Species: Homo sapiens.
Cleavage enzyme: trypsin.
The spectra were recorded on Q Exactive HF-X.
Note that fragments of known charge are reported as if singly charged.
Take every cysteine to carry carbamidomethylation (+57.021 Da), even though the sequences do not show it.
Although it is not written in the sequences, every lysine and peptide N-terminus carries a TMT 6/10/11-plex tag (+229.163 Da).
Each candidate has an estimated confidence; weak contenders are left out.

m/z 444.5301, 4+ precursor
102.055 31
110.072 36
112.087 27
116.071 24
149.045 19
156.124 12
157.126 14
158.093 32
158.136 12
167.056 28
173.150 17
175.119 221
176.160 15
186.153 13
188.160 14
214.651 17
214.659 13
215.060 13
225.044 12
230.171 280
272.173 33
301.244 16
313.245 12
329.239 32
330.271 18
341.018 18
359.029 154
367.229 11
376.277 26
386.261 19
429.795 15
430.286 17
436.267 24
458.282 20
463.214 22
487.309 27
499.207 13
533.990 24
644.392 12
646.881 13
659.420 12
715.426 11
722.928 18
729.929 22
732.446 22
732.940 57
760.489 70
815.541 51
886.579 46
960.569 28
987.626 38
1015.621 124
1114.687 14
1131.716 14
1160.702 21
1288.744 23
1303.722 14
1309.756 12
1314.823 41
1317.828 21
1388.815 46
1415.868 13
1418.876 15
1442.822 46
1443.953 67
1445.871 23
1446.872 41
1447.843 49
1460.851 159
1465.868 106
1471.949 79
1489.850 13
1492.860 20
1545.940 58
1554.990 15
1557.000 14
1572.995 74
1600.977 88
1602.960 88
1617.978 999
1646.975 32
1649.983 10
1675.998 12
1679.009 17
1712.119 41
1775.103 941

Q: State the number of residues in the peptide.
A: 9 residues in total.

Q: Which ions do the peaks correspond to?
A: 175.119 -> y1, 760.489 -> y4, 960.569 -> y6, 1317.828 -> y7, 659.420 -> y7²⁺, 1446.872 -> y8, 329.239 -> b1, 458.282 -> b2, 815.541 -> b3, 886.579 -> b4, 1015.621 -> b5, 1114.687 -> b6, 1471.949 -> b7, 1600.977 -> b8, 158.093 -> y1-NH3, 644.392 -> y3-NH3, 436.267 -> y5-H2O²⁺, 715.426 -> y8-NH3²⁺, 301.244 -> a1, 430.286 -> a2, 987.626 -> a5, 1443.953 -> a7, 1572.995 -> a8, 1775.103 -> p, 102.055 -> imm. E, 112.087 -> imm. R-NH3, 230.171 -> cleaved tag

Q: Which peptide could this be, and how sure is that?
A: {"VEKAEVKER": "99%"}

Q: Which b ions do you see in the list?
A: b1, b2, b3, b4, b5, b6, b7 and b8.